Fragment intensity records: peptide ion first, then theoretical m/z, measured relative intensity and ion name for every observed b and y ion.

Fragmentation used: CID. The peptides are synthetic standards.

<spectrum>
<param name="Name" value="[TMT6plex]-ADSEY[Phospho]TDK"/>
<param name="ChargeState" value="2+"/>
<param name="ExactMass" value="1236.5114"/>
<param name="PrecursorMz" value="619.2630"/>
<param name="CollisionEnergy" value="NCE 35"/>
<mzs>262.140 301.207 303.612 363.187 368.133 411.650 416.234 469.163 503.266 606.217 632.309 735.260 822.292 875.339 937.319 976.386 1091.413</mzs>
<intensities>29.0 7.0 8.0 18.0 4.0 5.0 100.0 11.0 22.0 49.0 70.0 2.0 74.0 39.0 10.0 25.0 80.0</intensities>
<label>"y_2" "b_1" "y_4(2+)" "y_3" "y_5(2+)" "y_6(2+)" "b_2" "y_7(2+)" "b_3" "y_4" "b_4" "y_5" "y_6" "b_5" "y_7" "b_6" "b_7"</label>
</spectrum>

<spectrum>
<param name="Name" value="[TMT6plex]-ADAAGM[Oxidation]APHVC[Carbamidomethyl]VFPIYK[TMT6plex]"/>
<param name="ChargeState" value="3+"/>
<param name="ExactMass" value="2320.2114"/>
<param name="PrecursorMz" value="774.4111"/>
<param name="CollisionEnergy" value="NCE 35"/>
<mzs>301.207 375.242 376.276 416.234 448.776 487.271 534.261 539.339 558.308 583.795 615.330 627.860 652.423 663.810 696.389 713.344 744.915 749.476 762.365 786.879 833.402 835.405 882.462 891.947 896.544 917.981 953.499 973.479 995.613 1011.013 1067.514 1155.643 1166.583 1254.712 1391.771 1488.823</mzs>
<intensities>2.0 2.0 10.0 14.0 1.0 3.0 54.0 15.0 5.0 35.0 3.0 2.0 6.0 66.0 2.0 67.0 21.0 100.0 5.0 37.0 20.0 3.0 2.0 3.0 55.0 2.0 21.0 5.0 16.0 1.0 4.0 33.0 1.0 11.0 2.0 1.0</intensities>
<label>"b_1" "y_4(2+)" "y_1" "b_2" "y_5(2+)" "b_3" "b_9(2+)" "y_2" "b_4" "b_10(2+)" "b_5" "y_8(2+)" "y_3" "b_11(2+)" "y_9(2+)" "b_12(2+)" "y_10(2+)" "y_4" "b_6" "b_13(2+)" "b_7" "b_14(2+)" "y_13(2+)" "b_15(2+)" "y_5" "y_14(2+)" "y_15(2+)" "b_16(2+)" "y_6" "y_16(2+)" "b_9" "y_7" "b_10" "y_8" "y_9" "y_10"</label>
</spectrum>

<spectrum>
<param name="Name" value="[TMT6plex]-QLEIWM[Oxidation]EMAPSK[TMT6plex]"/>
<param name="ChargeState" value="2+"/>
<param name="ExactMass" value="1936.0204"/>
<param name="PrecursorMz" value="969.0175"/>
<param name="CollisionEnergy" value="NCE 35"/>
<mzs>358.229 376.276 463.308 471.313 560.361 600.355 631.398 713.440 762.438 891.481 899.519 1038.516 1046.554 1175.597 1224.595 1306.637 1337.679 1377.674 1466.722 1561.759 1579.806</mzs>
<intensities>13.0 14.0 5.0 13.0 100.0 54.0 31.0 51.0 27.0 24.0 32.0 12.0 9.0 16.0 26.0 20.0 12.0 43.0 6.0 4.0 7.0</intensities>
<label>"b_1" "y_1" "y_2" "b_2" "y_3" "b_3" "y_4" "b_4" "y_5" "y_6" "b_5" "y_7" "b_6" "b_7" "y_8" "b_8" "y_9" "b_9" "y_10" "b_11" "y_11"</label>
</spectrum>

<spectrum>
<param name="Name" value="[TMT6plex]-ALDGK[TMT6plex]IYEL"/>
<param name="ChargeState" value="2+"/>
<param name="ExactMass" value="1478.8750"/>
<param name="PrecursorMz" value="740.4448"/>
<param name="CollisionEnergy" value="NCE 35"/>
<mzs>301.207 414.291 472.302 528.845 529.318 586.340 610.376 674.897 894.550 943.598 951.571 1056.682 1066.598 1179.682</mzs>
<intensities>7.0 8.0 18.0 17.0 100.0 2.0 39.0 80.0 1.0 1.0 73.0 1.0 10.0 8.0</intensities>
<label>"b_1" "b_2" "b_5(2+)" "b_6(2+)" "b_3" "b_4" "b_7(2+)" "b_8(2+)" "y_5" "b_5" "y_6" "b_6" "y_7" "y_8"</label>
</spectrum>